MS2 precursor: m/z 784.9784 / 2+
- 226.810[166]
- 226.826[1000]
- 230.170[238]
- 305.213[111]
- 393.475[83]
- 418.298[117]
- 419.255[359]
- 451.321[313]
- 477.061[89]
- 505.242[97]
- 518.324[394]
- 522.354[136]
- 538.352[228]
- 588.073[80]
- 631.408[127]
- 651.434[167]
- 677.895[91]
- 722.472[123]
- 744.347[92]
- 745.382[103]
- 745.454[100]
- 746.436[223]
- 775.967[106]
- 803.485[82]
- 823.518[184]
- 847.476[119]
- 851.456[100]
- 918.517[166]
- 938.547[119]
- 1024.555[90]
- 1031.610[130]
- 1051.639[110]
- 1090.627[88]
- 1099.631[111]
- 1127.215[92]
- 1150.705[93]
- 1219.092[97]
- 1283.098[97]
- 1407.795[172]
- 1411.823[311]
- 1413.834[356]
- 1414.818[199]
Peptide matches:
1. [TMTpro]-NVIDTALSK[TMTpro]	0.99
Calculated mass: 1567.9431 Da
Precursor mass error: -0.5 ppm
Matched intensity: 42%
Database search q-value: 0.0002
Measured neutral mass: 1567.942 Da
Peak assignments: 451.321 -> y1, 538.352 -> y2, 651.434 -> y3, 722.472 -> y4, 823.518 -> y5, 938.547 -> y6, 1051.639 -> y7, 1150.705 -> y8, 419.255 -> b1, 518.324 -> b2, 631.408 -> b3, 746.436 -> b4, 847.476 -> b5, 918.517 -> b6, 1031.610 -> b7, 775.967 -> precursor-H2O++, 305.213 -> whole tag

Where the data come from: The protease here was trypsin. Instrument of acquisition: Orbitrap Fusion Lumos.